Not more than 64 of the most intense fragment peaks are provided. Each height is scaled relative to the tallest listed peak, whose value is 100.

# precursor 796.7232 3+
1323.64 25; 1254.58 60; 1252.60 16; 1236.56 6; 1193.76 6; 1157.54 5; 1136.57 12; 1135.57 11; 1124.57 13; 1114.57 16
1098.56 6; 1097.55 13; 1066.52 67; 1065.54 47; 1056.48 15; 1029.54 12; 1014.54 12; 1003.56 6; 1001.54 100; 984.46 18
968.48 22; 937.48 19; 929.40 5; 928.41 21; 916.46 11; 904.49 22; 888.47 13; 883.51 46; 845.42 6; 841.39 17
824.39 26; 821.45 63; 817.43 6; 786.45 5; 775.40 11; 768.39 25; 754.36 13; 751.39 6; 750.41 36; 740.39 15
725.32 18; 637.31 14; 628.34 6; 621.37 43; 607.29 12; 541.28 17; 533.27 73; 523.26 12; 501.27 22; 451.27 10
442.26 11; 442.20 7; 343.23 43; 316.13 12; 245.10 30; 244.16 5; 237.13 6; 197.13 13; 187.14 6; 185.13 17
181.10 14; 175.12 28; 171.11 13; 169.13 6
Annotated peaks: y1 175.12 | y3 451.27 | y5 621.37 | y6 750.41 | y7 821.45 | y8 968.48 | y9 1065.54 | y9(2+) 533.27 | y10 1136.57 | b7 725.32 | b8 824.39 | b9 937.48 | b10 1066.52 | b11 1252.60 | b12 1323.64 | y8-CH4SO 904.49 | y9-CH4SO 1001.54 | y9-CH4SO(2+) 501.27 | prec-CH4SO(3+) 775.40 | int. GI 171.11 | int. HV 237.13 | int. PM[Oxidation] 245.10 | int. EW 316.13
Match: TSDNGIHVLEWAPM[Oxidation]AEGIYLR
Confidence in the match: high
PTMs: oxidation on M14; Calculated mass: 2387.1580 Da; Backbone bonds with an ion: 12 of 20; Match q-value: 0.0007; Measured neutral mass: 2387.148 Da

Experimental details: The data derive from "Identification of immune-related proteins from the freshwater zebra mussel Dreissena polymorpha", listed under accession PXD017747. The sample analysed here came from Dreissena polymorpha. Proteins were cut into peptides with trypsin. Instrument of acquisition: Q Exactive HF.